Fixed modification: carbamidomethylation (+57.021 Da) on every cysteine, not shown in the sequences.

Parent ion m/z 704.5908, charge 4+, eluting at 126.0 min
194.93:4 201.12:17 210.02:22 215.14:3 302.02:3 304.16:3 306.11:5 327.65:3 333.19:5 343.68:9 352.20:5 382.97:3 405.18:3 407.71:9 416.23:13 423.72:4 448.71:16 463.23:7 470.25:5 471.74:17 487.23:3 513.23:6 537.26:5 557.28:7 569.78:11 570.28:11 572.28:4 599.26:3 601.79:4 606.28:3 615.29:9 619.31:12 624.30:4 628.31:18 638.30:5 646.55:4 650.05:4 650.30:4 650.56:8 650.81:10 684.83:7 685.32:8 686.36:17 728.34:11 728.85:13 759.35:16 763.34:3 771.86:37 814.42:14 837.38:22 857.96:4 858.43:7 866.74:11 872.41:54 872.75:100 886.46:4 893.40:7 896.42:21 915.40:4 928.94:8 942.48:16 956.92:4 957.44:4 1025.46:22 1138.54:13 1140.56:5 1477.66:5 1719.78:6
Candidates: {"SIPLRGFDQQMSSMVIEHMASHGTR": "almost certain"}
Mods: none; Formula: C118H191N37O37S3; Error: -0.8 ppm; Share of listed intensity explained: 62%; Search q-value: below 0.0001; Source protein: Thioredoxin reductase 2, mitochondrial (TXNRD2, Q9NNW7); Residues: 250-274; Organism: Homo sapiens; Measured neutral mass: 2814.334 Da; Order not fixed by the main ion series: S1-I2, P3-Q10, G23-R25
Peak assignments: {"333.19": "y3", "470.25": "y4", "557.28": "y5", "628.31": "y6", "759.35": "y7", "896.42": "y8", "448.71": "y8++", "1025.46": "y9", "513.23": "y9++", "1138.54": "y10", "569.78": "y10++", "619.31": "y11++", "684.83": "y12++", "728.34": "y13++", "771.86": "y14++", "837.38": "y15++", "872.41": "y23+++", "201.12": "b2", "956.92": "y17-NH3++", "306.11": "int. MSS", "405.18": "int. SSMV", "686.36": "int. PLRGFD", "570.28": "y10++ 13C", "728.85": "y13++ 13C", "872.75": "y23+++ 13C"}

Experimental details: Organisms in this study: Homo sapiens and Mus musculus. enzyme=trypsin. MS used: Q Exactive.